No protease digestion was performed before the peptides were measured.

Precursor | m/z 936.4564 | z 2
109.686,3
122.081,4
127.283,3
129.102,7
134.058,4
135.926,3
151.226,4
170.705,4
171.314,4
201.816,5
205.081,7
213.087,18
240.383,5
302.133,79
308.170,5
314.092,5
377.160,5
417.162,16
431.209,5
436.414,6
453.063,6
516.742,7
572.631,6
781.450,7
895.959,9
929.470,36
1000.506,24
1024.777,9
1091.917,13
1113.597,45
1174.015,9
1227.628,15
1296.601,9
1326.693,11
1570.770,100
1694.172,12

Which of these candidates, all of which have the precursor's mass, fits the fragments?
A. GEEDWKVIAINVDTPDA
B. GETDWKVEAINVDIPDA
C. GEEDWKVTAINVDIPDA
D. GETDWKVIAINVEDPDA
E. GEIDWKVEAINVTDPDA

GETDWKVIAINVEDPDA (D). Count the b and y ions that match: 3 for A, 3 for B, 3 for C, 9 for D and 4 for E.

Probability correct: 99%
Explained peaks:
y2+	205.081
internal-DP	213.087
y3+	302.133
y4+	417.162
b8+	929.470
b9+	1000.506
b10+	1113.597
b11+	1227.628
b12+	1326.693
b14+	1570.770